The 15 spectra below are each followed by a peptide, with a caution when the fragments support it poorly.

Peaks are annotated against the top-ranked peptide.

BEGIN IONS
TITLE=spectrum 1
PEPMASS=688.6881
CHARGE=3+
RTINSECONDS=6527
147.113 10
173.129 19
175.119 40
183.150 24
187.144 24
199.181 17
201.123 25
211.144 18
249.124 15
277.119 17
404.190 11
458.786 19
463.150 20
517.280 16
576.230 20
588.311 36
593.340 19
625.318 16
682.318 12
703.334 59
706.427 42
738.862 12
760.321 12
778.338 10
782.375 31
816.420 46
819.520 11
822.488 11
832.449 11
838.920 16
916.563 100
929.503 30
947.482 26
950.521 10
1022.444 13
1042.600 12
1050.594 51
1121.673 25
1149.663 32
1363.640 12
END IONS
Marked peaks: [(175.12, "y1 +R"), (404.19, "y3 +ND"), (517.28, "y4 +I"), (588.31, "y5 +A"), (703.33, "y6 +D"), (816.42, "y7 +L"), (929.50, "y8 +I"), (1042.60, "y9 +I"), (778.34, "b7"), (1022.44, "b9 +PF"), (760.32, "b7-H2O"), (187.14, "a2")]
Likeliest peptide: TLD[Dehydrated]DGFFPFIILDAINDR [very weak]; TLDD[Dehydrated]GFFPFIILDAINDR [very weak]; T[Dehydrated]LDDGFFPFIILDAINDR [very weak]
The site of the modification is ambiguous.

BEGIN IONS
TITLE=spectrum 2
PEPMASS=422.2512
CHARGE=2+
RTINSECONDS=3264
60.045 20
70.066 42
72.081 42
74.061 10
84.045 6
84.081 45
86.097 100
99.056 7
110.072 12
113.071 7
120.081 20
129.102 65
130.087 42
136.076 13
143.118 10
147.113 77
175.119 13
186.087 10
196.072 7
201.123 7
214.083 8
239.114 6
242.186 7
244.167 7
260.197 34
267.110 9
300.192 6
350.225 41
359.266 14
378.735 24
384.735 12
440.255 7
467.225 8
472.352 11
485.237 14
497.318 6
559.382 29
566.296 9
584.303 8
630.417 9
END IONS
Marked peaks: [(147.11, "y1 +K"), (260.20, "y2 +L"), (359.27, "y3 +V"), (472.35, "y4 +L"), (559.38, "y5 +S"), (630.42, "y6 +A"), (350.23, "y7^2 +S[Dehydrated]"), (214.08, "b3 +GSS[Dehydrated]"), (485.24, "b6 +ASL"), (584.30, "b7 +V"), (129.10, "y1-H2O"), (130.09, "y1-NH3"), (242.19, "y2-H2O"), (384.74, "y8-H2O^2"), (196.07, "b3-H2O"), (267.11, "b4-H2O"), (467.23, "b6-H2O"), (566.30, "b7-H2O"), (186.09, "a3"), (201.12, "internal SL"), (300.19, "internal SLV"), (60.05, "S immonium"), (72.08, "V immonium"), (84.08, "K-NH3 immonium"), (86.10, "L/I immonium")]
Likeliest peptide: GSS[Dehydrated]ASLVLK [moderate]; GS[Dehydrated]SASLVLK [very weak]
The site of the modification is ambiguous.

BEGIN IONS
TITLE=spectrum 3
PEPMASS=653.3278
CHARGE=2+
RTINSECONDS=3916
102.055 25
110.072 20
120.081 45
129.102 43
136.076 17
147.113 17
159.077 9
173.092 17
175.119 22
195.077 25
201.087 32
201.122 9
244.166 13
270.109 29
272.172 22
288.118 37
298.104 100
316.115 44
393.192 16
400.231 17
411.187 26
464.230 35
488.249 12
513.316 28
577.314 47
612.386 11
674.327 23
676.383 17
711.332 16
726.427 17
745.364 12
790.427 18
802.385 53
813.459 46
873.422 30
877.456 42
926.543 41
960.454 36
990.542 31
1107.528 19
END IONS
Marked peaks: [(175.12, "y1 +R"), (393.19, "y3 +AM[Oxidation]"), (464.23, "y4 +A"), (577.31, "y5 +L"), (676.38, "y6 +V"), (790.43, "y7 +N"), (877.46, "y8 +S"), (990.54, "y9 +L"), (316.12, "b2 +EE[Carbamidomethyl]"), (400.23, "y4-CH4SO"), (513.32, "y5-CH4SO"), (612.39, "y6-CH4SO"), (726.43, "y7-CH4SO"), (813.46, "y8-CH4SO"), (926.54, "y9-CH4SO"), (298.10, "b2-H2O"), (411.19, "b3-H2O"), (711.33, "b6-H2O"), (102.06, "a1"), (288.12, "a2"), (201.12, "internal LS")]
Likeliest peptide: EE[Carbamidomethyl]LSNVLAAM[Oxidation]R [weak]; E[Carbamidomethyl]ELSNVLAAM[Oxidation]R [very weak]
The site of the modification is ambiguous.

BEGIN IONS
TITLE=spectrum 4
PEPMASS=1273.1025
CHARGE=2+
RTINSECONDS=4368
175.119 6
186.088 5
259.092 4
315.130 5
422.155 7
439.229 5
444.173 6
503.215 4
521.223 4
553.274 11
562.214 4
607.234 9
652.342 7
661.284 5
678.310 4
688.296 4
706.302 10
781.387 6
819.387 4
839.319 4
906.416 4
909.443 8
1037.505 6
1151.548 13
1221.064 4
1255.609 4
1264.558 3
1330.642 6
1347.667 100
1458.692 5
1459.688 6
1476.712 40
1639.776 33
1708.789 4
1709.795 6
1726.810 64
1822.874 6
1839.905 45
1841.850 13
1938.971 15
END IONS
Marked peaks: [(175.12, "y1 +R"), (439.23, "y3 +YT"), (553.27, "y4 +N"), (652.34, "y5 +V"), (781.39, "y6 +E"), (909.44, "y7 +Q"), (1037.51, "y8 +Q"), (1151.55, "y9 +N"), (1347.67, "y11 +PV"), (1476.71, "y12 +E"), (1639.78, "y13 +Y"), (1726.81, "y14 +S"), (1839.91, "y15 +L"), (1938.97, "y16 +V"), (186.09, "b2 +GQ"), (315.13, "b3 +E"), (444.17, "b4 +E"), (607.23, "b5 +Y"), (706.30, "b6 +V"), (819.39, "b7 +L"), (906.42, "b8 +S"), (1330.64, "y11-NH3"), (1458.69, "y12-H2O"), (1459.69, "y12-NH3"), (1708.79, "y14-H2O"), (1709.80, "y14-NH3"), (1822.87, "y15-NH3"), (688.30, "b6-H2O"), (678.31, "a6"), (259.09, "internal EE"), (422.16, "internal EEY"), (521.22, "internal EEYV")]
Likeliest peptide: GQEEYVLSYEPVNQQEVNYTR [very strong]

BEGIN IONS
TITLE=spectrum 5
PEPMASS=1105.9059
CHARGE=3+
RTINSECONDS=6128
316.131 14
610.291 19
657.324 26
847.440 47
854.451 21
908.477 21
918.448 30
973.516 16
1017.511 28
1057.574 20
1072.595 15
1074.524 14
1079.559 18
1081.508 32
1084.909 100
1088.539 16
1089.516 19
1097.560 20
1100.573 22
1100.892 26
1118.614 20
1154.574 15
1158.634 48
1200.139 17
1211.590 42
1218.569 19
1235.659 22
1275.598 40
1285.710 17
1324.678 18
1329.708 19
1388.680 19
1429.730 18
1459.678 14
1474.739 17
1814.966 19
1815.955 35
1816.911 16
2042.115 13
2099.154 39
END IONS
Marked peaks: [(918.45, "y8"), (1081.51, "y9 +Y"), (1218.57, "y10 +H"), (1275.60, "y11 +G"), (1388.68, "y12 +L"), (1079.56, "y18^2"), (847.44, "b7"), (1057.57, "b9 +PL"), (1158.63, "b10 +T"), (1814.97, "b15"), (854.45, "y8-CH4SO"), (1017.51, "y9-CH4SO"), (1154.57, "y10-CH4SO"), (1211.59, "y11-CH4SO"), (1324.68, "y12-CH4SO"), (657.32, "internal PW[Dioxidation]ILD"), (1815.96, "b15+i")]
Likeliest peptide: IRFPGFEPLTPW[Dioxidation]ILDLLGHYAVM[Oxidation]NNPTR [very weak]

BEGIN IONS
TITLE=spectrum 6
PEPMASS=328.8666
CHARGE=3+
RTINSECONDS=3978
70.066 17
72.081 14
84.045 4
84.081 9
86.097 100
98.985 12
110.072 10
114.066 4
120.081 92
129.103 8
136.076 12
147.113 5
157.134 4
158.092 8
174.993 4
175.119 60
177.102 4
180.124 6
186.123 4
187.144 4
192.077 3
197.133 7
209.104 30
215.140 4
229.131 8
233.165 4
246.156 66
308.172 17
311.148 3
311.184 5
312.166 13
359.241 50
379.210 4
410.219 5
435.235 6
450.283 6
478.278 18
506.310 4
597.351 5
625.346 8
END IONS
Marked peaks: [(175.12, "y1 +R"), (246.16, "y2 +A"), (359.24, "y3 +L"), (180.12, "y3^2"), (506.31, "y4 +F"), (209.10, "b2 +AH"), (308.17, "b3 +V"), (478.28, "b5 +LG"), (625.35, "b6 +F"), (158.09, "y1-NH3"), (229.13, "y2-NH3"), (450.28, "a5"), (597.35, "a6"), (72.08, "V immonium"), (86.10, "L/I immonium"), (110.07, "H immonium"), (120.08, "F immonium")]
Likeliest peptide: AHVLGFLAR as its M+1 isotope [very strong]

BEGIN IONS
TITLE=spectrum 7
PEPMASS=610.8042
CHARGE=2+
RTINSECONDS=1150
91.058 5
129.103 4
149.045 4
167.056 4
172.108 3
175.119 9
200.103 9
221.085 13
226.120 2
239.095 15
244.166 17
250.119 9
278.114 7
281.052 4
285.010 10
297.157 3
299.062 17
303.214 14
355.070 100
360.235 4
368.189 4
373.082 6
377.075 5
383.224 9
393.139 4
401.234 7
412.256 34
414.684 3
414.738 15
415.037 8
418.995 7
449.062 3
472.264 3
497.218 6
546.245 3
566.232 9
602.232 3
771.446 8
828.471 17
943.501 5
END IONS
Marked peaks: [(175.12, "y1 +R"), (303.21, "y2 +K"), (828.47, "y6"), (414.74, "y6^2"), (943.50, "y7 +D"), (278.11, "b2 +NY"), (393.14, "b3 +D"), (250.12, "a2")]
Likeliest peptide: NYDPQK[Carbamidomethyl]DKR [very weak]; NYDPQKD[Carbamidomethyl]KR [very weak]; NYDPQKDK[Carbamidomethyl]R [very weak]
The site of the modification is ambiguous.

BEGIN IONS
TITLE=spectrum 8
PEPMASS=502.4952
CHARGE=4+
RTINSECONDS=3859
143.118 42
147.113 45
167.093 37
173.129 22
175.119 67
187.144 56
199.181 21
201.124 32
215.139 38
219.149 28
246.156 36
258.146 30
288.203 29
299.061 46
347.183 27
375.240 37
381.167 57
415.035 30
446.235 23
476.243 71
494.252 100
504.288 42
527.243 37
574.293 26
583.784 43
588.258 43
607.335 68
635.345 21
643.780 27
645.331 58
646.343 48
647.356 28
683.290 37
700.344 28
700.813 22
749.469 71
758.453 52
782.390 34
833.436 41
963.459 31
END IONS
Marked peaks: [(175.12, "y1 +R"), (246.16, "y2 +A"), (446.24, "y4 +AE"), (574.29, "y5 +Q"), (645.33, "y6 +A"), (782.39, "y7 +H"), (588.26, "y10^2 +DYD"), (700.81, "y12^2 +PQ"), (381.17, "b2 +[Carbamidomethyl]-HW"), (494.25, "b3 +I"), (607.34, "b4 +L"), (476.24, "b3-H2O"), (167.09, "a1")]
Likeliest peptide: [Carbamidomethyl]-HWILPQDYDHAQAEAR [weak]; H[Carbamidomethyl]WILPQDYDHAQAEAR [very weak]
The site of the modification is ambiguous.

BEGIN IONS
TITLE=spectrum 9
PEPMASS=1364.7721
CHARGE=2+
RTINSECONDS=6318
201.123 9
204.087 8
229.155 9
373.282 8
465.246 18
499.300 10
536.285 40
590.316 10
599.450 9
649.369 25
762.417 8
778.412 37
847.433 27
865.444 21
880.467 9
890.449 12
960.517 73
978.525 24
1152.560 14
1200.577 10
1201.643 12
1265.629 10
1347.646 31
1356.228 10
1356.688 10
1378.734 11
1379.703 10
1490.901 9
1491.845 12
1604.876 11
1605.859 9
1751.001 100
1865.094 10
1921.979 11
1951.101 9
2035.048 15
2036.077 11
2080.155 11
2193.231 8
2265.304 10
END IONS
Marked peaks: [(373.28, "y3 +LLK"), (599.45, "y5 +LL"), (1751.00, "y17"), (1951.10, "y19 +SL"), (2080.16, "y20 +E"), (2193.23, "y21 +I"), (465.25, "b4"), (536.29, "b5 +A"), (649.37, "b6 +I"), (778.41, "b7 +E"), (865.44, "b8 +S"), (978.53, "b9 +L"), (847.43, "b8-H2O"), (960.52, "b9-H2O"), (1356.69, "b14-NH3"), (201.12, "a2")]
Likeliest peptide: N[Deamidated]LVHAIESLPGSGPLTALDQDLLLLK [strong]

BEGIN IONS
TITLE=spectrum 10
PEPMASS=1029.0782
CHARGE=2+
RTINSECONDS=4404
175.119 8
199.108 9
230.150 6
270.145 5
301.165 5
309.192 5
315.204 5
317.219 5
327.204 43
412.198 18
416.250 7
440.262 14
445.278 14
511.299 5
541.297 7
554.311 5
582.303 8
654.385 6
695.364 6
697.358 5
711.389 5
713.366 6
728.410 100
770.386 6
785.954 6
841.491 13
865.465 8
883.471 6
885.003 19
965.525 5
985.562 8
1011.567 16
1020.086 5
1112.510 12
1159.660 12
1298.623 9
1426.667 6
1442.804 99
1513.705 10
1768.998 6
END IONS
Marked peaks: [(175.12, "y1 +R"), (440.26, "y4 +PPA"), (511.30, "y5 +A"), (1442.80, "y14"), (785.95, "y15^2 +K"), (1769.00, "y17 +PT"), (885.00, "y17^2"), (270.15, "b3-H2O"), (309.19, "internal PTK-H2O"), (327.20, "internal PTK")]
Likeliest peptide: SSLPTKPSVSYTIALAPPAR as its M+1 isotope [strong]

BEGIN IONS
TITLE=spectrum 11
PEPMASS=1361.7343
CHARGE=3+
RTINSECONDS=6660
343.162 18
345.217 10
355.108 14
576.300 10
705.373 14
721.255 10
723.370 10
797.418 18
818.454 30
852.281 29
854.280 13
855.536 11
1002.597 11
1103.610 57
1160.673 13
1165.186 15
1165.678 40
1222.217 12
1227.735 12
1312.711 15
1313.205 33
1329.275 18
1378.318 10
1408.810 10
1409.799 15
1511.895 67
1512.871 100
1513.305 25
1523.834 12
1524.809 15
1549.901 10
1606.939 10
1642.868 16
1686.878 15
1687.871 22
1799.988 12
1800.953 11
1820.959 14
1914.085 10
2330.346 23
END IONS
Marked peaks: [(345.22, "y3 +TPK"), (855.54, "y8"), (1002.60, "y9 +F"), (1160.67, "y11 +SA"), (1408.81, "y13 +TF"), (1523.83, "y14 +D"), (1686.88, "y15 +Y"), (1799.99, "y16 +L"), (1312.71, "y23^2"), (1642.87, "y29^2"), (343.16, "b3 +NLD"), (797.42, "b8"), (1313.21, "y23^2+i"), (1687.87, "y15+i")]
Likeliest peptide: NLDVGANIFIGN[Deamidated]LDPEIDEKLLYDTFSAFGVILQTPK as its M+2 isotope [weak]; NLDVGANIFIGNLDPEIDEKLLYDTFSAFGVILQTPK as its M+3 isotope [very weak]
The extra dalton could be deamidation or an isotope peak.

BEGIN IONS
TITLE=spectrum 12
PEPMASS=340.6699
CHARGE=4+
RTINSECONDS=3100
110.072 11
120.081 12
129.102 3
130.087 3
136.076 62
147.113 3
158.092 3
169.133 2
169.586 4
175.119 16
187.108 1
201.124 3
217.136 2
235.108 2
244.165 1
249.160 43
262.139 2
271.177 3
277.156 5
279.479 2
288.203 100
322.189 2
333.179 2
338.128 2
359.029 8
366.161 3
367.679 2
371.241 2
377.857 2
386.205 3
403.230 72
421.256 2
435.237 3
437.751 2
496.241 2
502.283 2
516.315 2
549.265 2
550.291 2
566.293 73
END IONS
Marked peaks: no assignments
Likeliest peptide: no confident match

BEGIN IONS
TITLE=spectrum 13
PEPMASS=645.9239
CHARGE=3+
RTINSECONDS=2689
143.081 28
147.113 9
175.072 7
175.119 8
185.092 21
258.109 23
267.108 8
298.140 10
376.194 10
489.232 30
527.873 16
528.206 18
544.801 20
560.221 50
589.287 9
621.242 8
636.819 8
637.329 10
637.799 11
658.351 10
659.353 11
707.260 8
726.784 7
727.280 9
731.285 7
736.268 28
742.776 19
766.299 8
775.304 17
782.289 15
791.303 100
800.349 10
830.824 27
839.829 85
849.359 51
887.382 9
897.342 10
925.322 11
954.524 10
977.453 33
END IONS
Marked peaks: [(925.32, "y9"), (560.22, "y17^3"), (143.08, "b2 +AA"), (258.11, "b3 +D")]
Likeliest peptide: AADPPAENSSAPEAEQGGAE plus a calcium ion in place of two protons (+37.947 Da), site not determined [weak]

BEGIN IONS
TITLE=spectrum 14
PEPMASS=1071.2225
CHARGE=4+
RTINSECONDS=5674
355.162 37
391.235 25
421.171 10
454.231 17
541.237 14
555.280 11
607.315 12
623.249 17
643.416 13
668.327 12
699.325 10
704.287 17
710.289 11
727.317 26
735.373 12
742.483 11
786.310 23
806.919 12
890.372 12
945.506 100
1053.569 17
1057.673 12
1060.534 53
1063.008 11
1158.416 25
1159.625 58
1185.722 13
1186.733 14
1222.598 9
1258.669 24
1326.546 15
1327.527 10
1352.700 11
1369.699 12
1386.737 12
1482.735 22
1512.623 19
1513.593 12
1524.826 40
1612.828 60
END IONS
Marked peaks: [(391.24, "y3 +PFK"), (607.32, "y5 +TD"), (735.37, "y6 +Q"), (945.51, "y8 +PI"), (1060.53, "y9 +D"), (1258.67, "y11 +VV"), (1386.74, "y12 +Q"), (1612.83, "y14 +PE"), (806.92, "y14^2"), (623.25, "b5"), (786.31, "b6 +Y"), (1326.55, "b11"), (1369.70, "y12-NH3"), (355.16, "internal QPE"), (421.17, "internal YQE"), (454.23, "internal PEQV"), (541.24, "internal PNSQN"), (555.28, "internal PIQTD"), (668.33, "internal PEQVVD"), (704.29, "internal PEDTNF")]
Likeliest peptide: MAYQEYPNSQNW[Oxidation]PEDTNFC[Carbamidomethyl]FQPEQVVDPIQTDPFK as its M+3 isotope [weak]; MAYQEYPNSQNWP[Oxidation]EDTNFC[Carbamidomethyl]FQPEQVVDPIQTDPFK as its M+3 isotope [very weak]
The site of the modification is ambiguous.

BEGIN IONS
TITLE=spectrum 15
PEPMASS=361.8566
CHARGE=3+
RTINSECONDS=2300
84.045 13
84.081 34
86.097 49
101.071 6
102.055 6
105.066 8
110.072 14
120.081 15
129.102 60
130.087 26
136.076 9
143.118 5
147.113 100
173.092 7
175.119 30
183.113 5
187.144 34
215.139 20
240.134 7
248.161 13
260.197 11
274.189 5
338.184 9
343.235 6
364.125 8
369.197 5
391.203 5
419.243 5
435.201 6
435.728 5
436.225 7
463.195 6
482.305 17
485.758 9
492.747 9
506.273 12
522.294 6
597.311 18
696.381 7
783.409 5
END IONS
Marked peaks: [(175.12, "y1 +R"), (369.20, "y2 +H[Carbamidomethyl]"), (597.31, "y4 +DL"), (696.38, "y5 +V"), (783.41, "y6 +S"), (435.73, "y7^2 +S"), (492.75, "y9^2 +GG"), (129.10, "a2"), (86.10, "L/I immonium"), (110.07, "H immonium")]
Likeliest peptide: VGGSSVDLH[Carbamidomethyl]R [moderate]

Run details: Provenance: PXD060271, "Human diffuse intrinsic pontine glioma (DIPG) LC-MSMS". Sample organism: Homo sapiens. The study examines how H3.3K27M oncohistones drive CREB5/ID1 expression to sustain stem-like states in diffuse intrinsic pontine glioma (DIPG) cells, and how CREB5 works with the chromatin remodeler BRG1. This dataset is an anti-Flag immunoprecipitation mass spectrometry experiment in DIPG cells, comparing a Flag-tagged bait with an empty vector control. Whole cell lysates pulled down with anti-Flag affinity gel; eluates run on SDS-PAGE, Coomassie-stained, all bands excised and in-gel digested; LC-MS/MS on Q Exactive HF; proteins searched against human UniProt at 1% FDR. Enzymatic digestion was performed using trypsin. MS instrument: Q Exactive HF | fragmentation: HCD.